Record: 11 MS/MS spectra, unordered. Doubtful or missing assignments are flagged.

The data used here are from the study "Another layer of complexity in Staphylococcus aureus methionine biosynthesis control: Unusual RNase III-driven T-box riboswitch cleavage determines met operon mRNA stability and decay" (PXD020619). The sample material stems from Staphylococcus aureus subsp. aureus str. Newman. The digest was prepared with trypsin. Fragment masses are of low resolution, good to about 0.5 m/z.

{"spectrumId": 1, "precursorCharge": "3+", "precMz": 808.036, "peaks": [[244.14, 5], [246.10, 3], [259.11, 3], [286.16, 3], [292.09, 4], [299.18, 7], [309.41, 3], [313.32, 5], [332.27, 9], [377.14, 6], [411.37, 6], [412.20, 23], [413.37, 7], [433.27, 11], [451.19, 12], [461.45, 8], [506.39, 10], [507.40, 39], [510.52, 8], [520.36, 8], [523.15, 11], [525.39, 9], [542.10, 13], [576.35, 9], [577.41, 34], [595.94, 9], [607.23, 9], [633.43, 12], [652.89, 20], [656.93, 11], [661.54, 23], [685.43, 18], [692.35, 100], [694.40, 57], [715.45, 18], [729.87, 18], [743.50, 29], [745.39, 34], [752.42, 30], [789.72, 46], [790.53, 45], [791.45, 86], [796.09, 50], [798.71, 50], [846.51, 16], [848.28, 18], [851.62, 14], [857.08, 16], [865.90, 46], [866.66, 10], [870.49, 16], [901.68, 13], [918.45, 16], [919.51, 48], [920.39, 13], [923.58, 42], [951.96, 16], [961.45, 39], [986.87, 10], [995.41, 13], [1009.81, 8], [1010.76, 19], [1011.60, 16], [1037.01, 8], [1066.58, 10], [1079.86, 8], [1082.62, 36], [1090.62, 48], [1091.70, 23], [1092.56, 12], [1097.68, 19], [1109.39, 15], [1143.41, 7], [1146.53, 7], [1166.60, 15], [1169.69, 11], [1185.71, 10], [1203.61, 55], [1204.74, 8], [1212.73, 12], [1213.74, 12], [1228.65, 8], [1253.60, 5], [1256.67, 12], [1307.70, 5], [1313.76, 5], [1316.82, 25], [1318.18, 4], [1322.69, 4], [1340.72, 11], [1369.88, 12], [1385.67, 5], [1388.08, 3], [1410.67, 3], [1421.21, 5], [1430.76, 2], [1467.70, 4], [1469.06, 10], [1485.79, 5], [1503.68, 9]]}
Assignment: WATNHAIQDESSYQVDGSTFR(+10)
Reliability: 99%
Fragment matches:
332.27 → y2
433.27 → y3
520.36 → y4
542.10 → y9++
576.35 → y10-H2O++
577.41 → y5
692.35 → y6
743.50 → b13-H2O++
752.42 → b13++
791.45 → y7
857.08 → b15-H2O++
865.90 → b15++
919.51 → y8
920.39 → y8 iso1
923.58 → b16++
951.96 → b17++
995.41 → b18++
1037.01 → b19-H2O++
1082.62 → y9
1166.60 → b10
1169.69 → y10
1253.60 → b11
1256.67 → y11
1322.69 → b12-H2O
1340.72 → b12
1385.67 → y12
1503.68 → b13

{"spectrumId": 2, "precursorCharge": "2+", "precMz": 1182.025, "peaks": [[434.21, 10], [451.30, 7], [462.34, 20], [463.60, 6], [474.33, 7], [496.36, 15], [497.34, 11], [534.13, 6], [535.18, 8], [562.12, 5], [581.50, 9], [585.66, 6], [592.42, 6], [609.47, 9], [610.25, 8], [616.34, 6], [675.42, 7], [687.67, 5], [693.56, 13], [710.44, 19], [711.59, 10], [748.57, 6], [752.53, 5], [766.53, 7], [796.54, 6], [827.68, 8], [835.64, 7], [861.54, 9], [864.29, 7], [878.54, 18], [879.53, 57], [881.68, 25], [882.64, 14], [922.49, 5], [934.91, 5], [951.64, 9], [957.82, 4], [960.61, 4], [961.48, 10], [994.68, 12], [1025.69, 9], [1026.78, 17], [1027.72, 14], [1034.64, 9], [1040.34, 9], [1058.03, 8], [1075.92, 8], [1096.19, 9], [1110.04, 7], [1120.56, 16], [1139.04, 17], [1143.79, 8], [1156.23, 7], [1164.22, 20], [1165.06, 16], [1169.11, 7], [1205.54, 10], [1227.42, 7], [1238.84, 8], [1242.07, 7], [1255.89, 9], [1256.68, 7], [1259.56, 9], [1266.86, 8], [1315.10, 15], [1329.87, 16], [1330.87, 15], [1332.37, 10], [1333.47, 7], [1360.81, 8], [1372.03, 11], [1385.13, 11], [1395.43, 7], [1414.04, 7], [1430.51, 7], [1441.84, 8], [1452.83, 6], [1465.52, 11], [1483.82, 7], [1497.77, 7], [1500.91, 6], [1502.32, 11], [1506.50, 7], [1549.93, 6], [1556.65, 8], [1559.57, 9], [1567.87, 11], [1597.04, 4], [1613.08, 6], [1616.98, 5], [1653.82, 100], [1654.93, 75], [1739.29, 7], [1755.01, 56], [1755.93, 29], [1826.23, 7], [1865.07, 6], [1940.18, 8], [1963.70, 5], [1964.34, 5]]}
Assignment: YNFAITPDWNDYDTFVDMK(+8)
Reliability: 99%
Fragment matches:
496.36 → b4
581.50 → a5
592.42 → b5-NH3
609.47 → b5
693.56 → b6-NH3
710.44 → b6
711.59 → b6 iso1
748.57 → y6
827.68 → y13++
922.49 → b8
1026.78 → y8
1027.72 → y8 iso1
1034.64 → y17-H2O++
1441.84 → y11
1483.82 → b12-NH3
1500.91 → b12
1556.65 → y12
1653.82 → y13
1654.93 → y13 iso1
1755.01 → y14
1755.93 → y14 iso1

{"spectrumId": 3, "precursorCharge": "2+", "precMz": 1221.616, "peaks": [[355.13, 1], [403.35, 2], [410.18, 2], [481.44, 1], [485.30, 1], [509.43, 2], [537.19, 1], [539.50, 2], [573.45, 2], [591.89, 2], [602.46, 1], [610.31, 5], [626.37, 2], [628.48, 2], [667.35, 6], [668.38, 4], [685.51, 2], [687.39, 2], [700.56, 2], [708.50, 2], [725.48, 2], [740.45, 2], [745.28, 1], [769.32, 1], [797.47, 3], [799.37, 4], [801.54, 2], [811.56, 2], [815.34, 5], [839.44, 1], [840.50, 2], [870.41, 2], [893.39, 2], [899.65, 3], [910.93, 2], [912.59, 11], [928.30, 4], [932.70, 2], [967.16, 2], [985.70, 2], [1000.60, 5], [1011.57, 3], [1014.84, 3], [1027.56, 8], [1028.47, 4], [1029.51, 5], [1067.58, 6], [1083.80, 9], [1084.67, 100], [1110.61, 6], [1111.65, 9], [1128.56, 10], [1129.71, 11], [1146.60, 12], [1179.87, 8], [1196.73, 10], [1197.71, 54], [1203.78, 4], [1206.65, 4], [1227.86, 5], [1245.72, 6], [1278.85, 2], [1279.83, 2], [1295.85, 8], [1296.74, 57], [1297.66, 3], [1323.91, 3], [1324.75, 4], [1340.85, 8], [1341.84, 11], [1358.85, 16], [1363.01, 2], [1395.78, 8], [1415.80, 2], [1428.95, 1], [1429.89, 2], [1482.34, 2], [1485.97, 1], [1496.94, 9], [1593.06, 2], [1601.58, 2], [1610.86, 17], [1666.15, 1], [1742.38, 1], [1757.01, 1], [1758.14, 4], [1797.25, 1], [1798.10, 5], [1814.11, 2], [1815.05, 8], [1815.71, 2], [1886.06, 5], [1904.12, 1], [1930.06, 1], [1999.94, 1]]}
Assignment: EALENAGFNTVVIGDTANSEVVGK(+8)
Reliability: 99%
Fragment matches:
610.31 → b6-H2O
626.37 → y6
628.48 → b6
667.35 → b7-H2O
740.45 → y7
811.56 → y8
815.34 → b8-NH3
912.59 → y9
1000.60 → y20++
1027.56 → y10
1028.47 → y10 iso1
1029.51 → b10-H2O
1067.58 → y11-NH3
1084.67 → y11
1128.56 → b11-H2O
1129.71 → b11-NH3
1146.60 → b11
1197.71 → y12
1245.72 → b12
1278.85 → y13-H2O
1296.74 → y13
1297.66 → y13 iso1
1340.85 → b13-H2O
1341.84 → b13-NH3
1358.85 → b13
1395.78 → y14
1415.80 → b14
1496.94 → y15
1593.06 → y16-H2O
1610.86 → y16
1758.14 → y17
1798.10 → y18-NH3
1815.05 → y18

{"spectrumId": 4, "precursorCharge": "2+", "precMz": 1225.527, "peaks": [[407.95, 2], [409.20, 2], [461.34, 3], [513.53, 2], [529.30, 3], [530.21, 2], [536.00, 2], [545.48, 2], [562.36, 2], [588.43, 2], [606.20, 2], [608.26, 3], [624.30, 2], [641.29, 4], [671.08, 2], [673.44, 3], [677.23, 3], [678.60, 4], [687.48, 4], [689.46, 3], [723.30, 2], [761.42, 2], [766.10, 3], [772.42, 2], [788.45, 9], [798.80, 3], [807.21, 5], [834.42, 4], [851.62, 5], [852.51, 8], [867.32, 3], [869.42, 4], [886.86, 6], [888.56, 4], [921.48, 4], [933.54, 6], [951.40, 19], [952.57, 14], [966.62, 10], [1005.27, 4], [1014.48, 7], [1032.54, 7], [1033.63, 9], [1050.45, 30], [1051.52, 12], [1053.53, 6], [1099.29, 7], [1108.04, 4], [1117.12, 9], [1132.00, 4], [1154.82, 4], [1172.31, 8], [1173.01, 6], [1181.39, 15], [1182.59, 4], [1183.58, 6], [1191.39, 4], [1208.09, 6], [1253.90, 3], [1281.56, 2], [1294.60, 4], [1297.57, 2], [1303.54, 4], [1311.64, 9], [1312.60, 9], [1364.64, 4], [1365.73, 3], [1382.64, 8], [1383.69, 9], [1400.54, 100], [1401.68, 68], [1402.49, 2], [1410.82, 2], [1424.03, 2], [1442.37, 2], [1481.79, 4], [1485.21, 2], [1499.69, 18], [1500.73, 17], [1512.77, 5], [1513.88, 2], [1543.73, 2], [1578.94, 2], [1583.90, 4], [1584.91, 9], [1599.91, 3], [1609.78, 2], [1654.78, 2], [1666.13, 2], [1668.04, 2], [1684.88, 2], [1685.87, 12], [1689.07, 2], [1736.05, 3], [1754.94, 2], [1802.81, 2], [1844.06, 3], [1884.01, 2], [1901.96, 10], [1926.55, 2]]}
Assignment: VYDETDEVVPDK(+8)NATSEDSEEA
Reliability: 99%
Fragment matches:
608.26 → b5
723.30 → b6
834.42 → b7-H2O
867.32 → y8
951.40 → b8
952.57 → b8 iso1
1032.54 → b9-H2O
1050.45 → b9
1051.52 → b9 iso1
1303.54 → y12
1382.64 → y13-H2O
1400.54 → y13
1401.68 → y13 iso1
1499.69 → y14
1500.73 → y14 iso1
1512.77 → b13
1513.88 → b13 iso1
1684.88 → b15

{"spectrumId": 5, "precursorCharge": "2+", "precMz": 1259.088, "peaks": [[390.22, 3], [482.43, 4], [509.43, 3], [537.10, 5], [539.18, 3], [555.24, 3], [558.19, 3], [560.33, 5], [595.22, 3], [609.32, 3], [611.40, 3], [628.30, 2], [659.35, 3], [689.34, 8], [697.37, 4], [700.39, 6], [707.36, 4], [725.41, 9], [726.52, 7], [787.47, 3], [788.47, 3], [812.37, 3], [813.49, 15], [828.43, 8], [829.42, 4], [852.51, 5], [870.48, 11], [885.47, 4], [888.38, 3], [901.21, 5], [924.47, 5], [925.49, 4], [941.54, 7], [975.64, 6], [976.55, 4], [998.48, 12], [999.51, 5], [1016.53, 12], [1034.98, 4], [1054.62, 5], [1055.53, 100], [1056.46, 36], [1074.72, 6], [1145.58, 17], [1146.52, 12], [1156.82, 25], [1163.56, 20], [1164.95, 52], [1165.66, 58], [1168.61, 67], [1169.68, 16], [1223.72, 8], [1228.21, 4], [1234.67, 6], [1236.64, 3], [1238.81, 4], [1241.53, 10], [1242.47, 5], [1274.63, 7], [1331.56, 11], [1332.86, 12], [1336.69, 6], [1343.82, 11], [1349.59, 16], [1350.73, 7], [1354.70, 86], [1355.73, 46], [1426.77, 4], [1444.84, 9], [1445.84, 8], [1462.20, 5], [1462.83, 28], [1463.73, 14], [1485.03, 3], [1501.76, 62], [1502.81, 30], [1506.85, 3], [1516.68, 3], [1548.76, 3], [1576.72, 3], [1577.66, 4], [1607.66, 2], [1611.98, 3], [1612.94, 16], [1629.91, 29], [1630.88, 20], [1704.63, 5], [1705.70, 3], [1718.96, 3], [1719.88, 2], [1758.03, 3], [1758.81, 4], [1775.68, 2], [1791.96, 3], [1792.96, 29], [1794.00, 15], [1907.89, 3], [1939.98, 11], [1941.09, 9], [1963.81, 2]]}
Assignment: TSPYEFYQFWINQSDEDVIK(+8)
Reliability: 99%
Fragment matches:
482.43 → y4
560.33 → b5-H2O
611.40 → y5
697.37 → a6
707.36 → b6-H2O
725.41 → b6
813.49 → y7
870.48 → b7-H2O
888.38 → b7
924.47 → y8-NH3
925.49 → y8-NH3 iso1
941.54 → y8
998.48 → b8-H2O
1016.53 → b8
1034.98 → y16++
1055.53 → y9
1056.46 → y9 iso1
1145.58 → b9-H2O
1163.56 → b9
1164.95 → y18++
1168.61 → y10
1169.68 → y10 iso1
1331.56 → b10-H2O
1336.69 → y11-H2O
1349.59 → b10
1350.73 → b10 iso1
1354.70 → y11
1355.73 → y11 iso1
1444.84 → b11-H2O
1445.84 → b11-H2O iso1
1462.83 → b11
1463.73 → b11 iso1
1501.76 → y12
1502.81 → y12 iso1
1548.76 → a12
1576.72 → b12
1577.66 → b12 iso1
1629.91 → y13
1630.88 → y13 iso1
1791.96 → b14
1792.96 → y14
1794.00 → y14 iso1
1939.98 → y15
1941.09 → y15 iso1

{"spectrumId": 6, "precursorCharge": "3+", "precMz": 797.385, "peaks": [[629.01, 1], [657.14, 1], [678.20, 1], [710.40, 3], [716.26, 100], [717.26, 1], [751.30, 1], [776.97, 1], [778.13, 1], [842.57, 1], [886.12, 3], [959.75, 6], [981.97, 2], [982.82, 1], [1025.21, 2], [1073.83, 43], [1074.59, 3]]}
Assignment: MLPMFSEELVNHAVSYLEDR(+10)
Reliability: 90%
Fragment matches:
716.26 → y18+++
886.12 → y15++
959.75 → y16++
981.97 → b17++
1025.21 → y17++
1073.83 → y18++

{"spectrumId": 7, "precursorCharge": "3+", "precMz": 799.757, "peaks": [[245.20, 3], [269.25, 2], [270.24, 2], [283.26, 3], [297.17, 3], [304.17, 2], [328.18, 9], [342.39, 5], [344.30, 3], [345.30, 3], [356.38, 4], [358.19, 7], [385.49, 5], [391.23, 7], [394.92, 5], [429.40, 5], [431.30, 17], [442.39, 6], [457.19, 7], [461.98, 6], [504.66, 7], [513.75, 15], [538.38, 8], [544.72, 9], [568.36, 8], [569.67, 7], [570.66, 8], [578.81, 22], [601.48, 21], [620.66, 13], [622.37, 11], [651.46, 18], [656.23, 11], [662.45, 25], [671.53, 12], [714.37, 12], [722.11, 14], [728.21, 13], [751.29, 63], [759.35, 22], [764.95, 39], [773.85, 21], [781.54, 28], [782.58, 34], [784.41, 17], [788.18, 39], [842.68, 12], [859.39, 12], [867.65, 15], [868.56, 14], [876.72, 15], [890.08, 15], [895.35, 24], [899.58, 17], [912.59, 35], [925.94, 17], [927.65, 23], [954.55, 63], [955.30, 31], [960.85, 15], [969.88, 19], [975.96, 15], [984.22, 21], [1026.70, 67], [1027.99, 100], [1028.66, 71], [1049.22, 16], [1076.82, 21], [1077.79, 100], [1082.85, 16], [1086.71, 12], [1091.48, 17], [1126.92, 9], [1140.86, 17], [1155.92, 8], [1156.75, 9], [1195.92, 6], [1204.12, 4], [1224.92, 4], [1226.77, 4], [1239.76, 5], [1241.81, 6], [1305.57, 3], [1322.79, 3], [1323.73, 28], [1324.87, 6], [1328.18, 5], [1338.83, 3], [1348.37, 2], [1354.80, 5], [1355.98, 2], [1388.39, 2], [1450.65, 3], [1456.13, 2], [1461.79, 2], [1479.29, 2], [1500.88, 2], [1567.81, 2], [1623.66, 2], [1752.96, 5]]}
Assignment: VVNENTAAIMLTNPNTLGIFEK(+8)
Reliability: 99%
Fragment matches:
431.30 → y3
442.39 → b4
538.38 → b5-H2O
578.81 → b11++
601.48 → y5
620.66 → b12-H2O++
714.37 → y6
781.54 → b8-H2O
842.68 → b16++
890.08 → b17-H2O++
912.59 → b9
927.65 → b18++
984.22 → b19++
1026.70 → y9
1140.86 → y10
1156.75 → b11
1239.76 → b12-H2O
1241.81 → y11

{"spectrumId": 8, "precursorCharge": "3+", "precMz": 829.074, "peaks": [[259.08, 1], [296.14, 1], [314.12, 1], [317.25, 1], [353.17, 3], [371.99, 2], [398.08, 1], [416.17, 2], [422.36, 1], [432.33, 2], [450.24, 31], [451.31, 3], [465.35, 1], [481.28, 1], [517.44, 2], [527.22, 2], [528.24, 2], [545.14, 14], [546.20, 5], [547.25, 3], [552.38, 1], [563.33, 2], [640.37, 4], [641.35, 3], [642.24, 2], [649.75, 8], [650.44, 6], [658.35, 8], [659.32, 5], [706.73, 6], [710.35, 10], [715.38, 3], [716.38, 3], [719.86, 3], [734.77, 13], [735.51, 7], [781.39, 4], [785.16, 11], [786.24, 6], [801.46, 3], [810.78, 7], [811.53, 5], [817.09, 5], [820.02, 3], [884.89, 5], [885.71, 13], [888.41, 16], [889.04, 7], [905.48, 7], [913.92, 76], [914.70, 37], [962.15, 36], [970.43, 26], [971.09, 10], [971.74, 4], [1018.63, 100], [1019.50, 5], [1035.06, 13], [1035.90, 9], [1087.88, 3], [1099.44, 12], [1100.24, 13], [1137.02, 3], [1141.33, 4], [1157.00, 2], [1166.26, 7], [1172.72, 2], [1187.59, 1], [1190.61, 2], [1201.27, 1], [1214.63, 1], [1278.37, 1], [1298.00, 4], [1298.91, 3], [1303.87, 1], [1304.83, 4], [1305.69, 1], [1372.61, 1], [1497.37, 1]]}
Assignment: GFAFLR(+10)PEDEDMEDIFIPPTK(+8)
Reliability: 90%
Fragment matches:
353.17 → y3
450.24 → y4
451.31 → y4 iso1
563.33 → y5
710.35 → y6
781.39 → b7-H2O
888.41 → b15++
962.15 → b16++
1018.63 → b17++
1141.33 → y19++
1166.26 → b20++
1172.72 → b10

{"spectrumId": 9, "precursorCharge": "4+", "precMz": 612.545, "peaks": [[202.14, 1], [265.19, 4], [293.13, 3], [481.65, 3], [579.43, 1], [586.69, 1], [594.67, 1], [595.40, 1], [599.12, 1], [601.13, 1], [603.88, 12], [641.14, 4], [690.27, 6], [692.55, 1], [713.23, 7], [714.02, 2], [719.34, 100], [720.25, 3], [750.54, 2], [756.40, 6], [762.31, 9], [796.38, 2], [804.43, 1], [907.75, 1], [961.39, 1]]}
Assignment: YESFYNSDK(+8)LDDILDQGR(+10)DK(+8)
Reliability: 80%
Close rivals: other (20%)
Fragment matches:
265.19 → a2
293.13 → b2
641.14 → y16+++
690.27 → b5
719.34 → y18+++
762.31 → y19+++

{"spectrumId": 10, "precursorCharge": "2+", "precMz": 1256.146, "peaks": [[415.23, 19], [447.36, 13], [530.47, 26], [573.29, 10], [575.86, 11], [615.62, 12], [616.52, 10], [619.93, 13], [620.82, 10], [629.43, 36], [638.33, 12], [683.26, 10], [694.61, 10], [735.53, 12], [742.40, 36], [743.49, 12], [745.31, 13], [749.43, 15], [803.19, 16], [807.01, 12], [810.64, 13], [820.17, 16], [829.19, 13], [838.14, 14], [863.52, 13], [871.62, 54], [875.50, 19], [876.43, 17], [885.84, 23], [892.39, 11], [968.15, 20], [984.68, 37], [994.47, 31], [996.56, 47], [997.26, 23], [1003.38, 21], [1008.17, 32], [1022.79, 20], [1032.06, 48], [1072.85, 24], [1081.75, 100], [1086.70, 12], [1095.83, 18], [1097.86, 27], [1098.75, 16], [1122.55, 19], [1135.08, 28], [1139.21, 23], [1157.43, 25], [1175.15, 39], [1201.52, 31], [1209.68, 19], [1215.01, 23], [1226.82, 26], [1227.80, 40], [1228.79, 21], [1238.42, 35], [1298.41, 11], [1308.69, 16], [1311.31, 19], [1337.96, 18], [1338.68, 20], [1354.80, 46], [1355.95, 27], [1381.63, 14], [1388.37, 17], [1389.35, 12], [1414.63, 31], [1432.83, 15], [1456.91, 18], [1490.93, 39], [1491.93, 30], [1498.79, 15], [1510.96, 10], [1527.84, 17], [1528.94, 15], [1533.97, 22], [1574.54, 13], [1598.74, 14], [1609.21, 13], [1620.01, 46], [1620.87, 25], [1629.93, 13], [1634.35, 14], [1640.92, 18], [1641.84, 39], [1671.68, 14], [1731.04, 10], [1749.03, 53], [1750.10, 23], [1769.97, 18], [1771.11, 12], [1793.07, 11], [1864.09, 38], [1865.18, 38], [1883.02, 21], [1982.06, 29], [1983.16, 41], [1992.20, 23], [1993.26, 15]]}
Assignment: FSDVAGADEEK(+8)QELIEIVDFLK(+8)
Reliability: 99%
Fragment matches:
415.23 → y3
530.47 → y4
629.43 → y5
742.40 → y6
743.49 → y6 iso1
745.31 → b8-H2O
810.64 → y13++
871.62 → y7
892.39 → b9
968.15 → y16++
984.68 → y8
996.56 → y17++
1003.38 → b10-H2O
1032.06 → y18++
1081.75 → y19++
1097.86 → y9
1098.75 → y9 iso1
1139.21 → y20++
1157.43 → b11
1226.82 → y10
1354.80 → y11
1355.95 → y11 iso1
1414.63 → b13
1490.93 → y12
1491.93 → y12 iso1
1527.84 → b14
1528.94 → b14 iso1
1620.01 → y13
1620.87 → y13 iso1
1640.92 → b15
1731.04 → y14-H2O
1749.03 → y14
1750.10 → y14 iso1
1769.97 → b16
1771.11 → b16 iso1
1864.09 → y15
1865.18 → y15 iso1
1883.02 → b17
1982.06 → b18
1983.16 → b18 iso1
1992.20 → y17
1993.26 → y17 iso1

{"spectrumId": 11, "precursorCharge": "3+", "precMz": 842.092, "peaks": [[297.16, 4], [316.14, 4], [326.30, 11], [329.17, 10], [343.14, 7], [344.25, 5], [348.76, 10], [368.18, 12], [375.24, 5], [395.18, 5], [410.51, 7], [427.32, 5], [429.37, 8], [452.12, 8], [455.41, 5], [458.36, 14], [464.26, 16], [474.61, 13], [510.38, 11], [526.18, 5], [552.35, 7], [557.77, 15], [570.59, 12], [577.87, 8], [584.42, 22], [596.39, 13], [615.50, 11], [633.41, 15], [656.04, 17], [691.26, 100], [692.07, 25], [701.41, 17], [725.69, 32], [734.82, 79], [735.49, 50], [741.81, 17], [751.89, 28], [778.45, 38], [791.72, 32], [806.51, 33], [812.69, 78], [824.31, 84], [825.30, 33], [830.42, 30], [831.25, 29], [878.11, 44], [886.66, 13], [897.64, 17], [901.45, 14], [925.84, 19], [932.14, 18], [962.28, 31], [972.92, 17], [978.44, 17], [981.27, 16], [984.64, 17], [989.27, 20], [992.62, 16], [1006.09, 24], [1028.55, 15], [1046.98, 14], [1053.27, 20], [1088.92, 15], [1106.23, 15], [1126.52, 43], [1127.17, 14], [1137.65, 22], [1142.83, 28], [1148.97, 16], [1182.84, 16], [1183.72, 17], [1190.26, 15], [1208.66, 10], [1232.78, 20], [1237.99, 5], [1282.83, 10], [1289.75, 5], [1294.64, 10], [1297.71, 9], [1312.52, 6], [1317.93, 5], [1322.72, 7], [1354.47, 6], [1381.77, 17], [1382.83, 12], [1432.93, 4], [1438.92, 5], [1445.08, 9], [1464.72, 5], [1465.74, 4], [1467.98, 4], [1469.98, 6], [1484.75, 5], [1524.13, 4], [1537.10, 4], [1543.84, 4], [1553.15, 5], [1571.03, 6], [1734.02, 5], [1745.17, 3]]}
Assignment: not identified